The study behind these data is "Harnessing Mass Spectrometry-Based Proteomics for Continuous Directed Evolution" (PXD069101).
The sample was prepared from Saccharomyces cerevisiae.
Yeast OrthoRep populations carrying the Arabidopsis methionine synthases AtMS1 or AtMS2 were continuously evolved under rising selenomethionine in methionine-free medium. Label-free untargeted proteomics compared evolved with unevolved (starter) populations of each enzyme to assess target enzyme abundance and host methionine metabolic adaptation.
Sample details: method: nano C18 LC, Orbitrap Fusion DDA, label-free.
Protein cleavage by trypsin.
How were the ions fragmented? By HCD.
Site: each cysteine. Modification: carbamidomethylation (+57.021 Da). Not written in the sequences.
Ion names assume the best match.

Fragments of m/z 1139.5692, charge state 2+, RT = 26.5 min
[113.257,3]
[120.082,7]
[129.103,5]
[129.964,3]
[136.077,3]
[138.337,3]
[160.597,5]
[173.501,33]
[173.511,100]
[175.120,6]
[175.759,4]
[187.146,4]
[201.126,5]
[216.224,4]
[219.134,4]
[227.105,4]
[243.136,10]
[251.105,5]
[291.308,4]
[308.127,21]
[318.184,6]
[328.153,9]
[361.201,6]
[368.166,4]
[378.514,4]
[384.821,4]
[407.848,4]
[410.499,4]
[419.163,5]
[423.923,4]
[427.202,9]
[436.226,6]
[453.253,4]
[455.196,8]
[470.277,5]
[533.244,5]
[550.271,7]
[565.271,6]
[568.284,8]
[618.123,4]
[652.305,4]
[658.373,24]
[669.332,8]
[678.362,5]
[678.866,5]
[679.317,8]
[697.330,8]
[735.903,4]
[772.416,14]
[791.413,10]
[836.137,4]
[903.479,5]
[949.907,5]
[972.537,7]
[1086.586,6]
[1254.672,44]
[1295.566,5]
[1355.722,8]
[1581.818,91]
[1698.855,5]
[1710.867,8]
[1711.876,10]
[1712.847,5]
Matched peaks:
- y1, 175.120
- y2, 361.201
- y5, 658.373
- y6, 772.416
- y8, 972.537
- y9, 1086.586
- y11, 1254.672
- y12, 1355.722
- y12++, 678.362
- y14, 1581.818
- y14++, 791.413
- y15, 1710.867
- b2, 251.105
- b3, 308.127
- b4, 455.196
- b5, 568.284
- b6, 697.330
- y16-H2O++, 903.479
- b5-H2O, 550.271
- b6-H2O, 679.317
- a4, 427.202
- a6, 669.332
- internal TV, 201.126
- internal EP, 227.105
- internal LE, 243.136
- internal GFL, 318.184
- internal PET, 328.153
- internal YGF, 368.166
- immonium F, 120.082
- immonium Y, 136.077
- y12++ 13C, 678.866
- y15 13C, 1711.876
Proposed sequence: SYGFLEPETPANTVNPSLWR, probability 0.99
Modifications: none
Calculated monoisotopic mass: 2277.1066 Da
Error: +7.6 ppm
Backbone bonds with an ion: 13 of 19
Observed mass: 2277.124 Da
Order not fixed by the main ion series: S1-Y2, P7-E8, P10-A11, T13-V14, P16-L18